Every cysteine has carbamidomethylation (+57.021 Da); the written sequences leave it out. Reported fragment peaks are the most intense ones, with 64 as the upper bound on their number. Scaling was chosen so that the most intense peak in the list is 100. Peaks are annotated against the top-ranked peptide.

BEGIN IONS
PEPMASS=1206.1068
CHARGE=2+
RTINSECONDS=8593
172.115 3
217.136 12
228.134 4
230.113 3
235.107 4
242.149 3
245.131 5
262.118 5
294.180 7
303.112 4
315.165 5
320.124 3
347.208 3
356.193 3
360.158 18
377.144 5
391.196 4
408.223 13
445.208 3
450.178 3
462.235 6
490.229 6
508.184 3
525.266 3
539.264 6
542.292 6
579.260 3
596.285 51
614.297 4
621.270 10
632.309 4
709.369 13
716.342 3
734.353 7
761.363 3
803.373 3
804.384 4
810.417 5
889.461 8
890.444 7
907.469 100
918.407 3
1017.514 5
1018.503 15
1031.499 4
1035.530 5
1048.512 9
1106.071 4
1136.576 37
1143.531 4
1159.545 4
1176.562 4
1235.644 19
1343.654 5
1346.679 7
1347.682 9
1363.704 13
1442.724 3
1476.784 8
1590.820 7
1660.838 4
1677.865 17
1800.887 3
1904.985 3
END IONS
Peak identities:
907.469 y8
596.285 y5
1136.576 y10
1235.644 y11
360.158 b3
1677.865 y15
1018.503 y9-NH3
408.223 y3
709.369 y6
1363.704 y12
217.136 a2
621.270 b6
1048.512 b10
1347.682 y12-NH3 isotope
1476.784 y13
889.461 y8-H2O
294.180 y2
1346.679 y12-NH3
890.444 y8-NH3
1590.820 y14
734.353 b7
539.264 y4
810.417 y7
245.131 b2
377.144 int(DFGG)
262.118 int(NF)
1035.530 y9
1017.514 y9-H2O
315.165 int(LSN)
614.297 int(PTIGMN)
228.134 int(NL)
303.112 int(GMN)
1660.838 y15-NH3
391.196 y3-NH3
1159.545 b11-NH3
1176.562 b11
803.373 b8-H2O
450.178 int(GMNF)
356.193 int(NLQ)
918.407 b9-NH3
242.149 int(LQ)
1904.985 y18
230.113 int(TQ)
320.124 int(DFG)
579.260 y5-NH3
716.342 b7-H2O
Proposed peptide: MLDFGGLSNLQVTQPTIGMNFK, 99%
Mods: none
Theoretical neutral mass: 2410.2025 Da
Explained intensity: 87%
Source protein: Small ribosomal subunit protein eS17 (LOC127351145, A0A8C4I140)
Protein positions: 110-131
Protein's organism: Dicentrarchus labrax
Precursor neutral mass: 2410.199 Da
Order taken from the database: M1-L2, F21-K22

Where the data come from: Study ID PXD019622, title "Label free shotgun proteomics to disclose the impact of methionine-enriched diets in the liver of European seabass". Organism(s): Dicentrarchus labrax. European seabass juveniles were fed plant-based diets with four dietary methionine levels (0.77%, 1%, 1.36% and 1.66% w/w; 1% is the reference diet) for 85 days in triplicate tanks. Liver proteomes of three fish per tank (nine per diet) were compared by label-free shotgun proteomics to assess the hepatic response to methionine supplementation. Experimental condition: material: liver; time: 85 days of feeding. Enzyme: trypsin. Spectra from Q Exactive.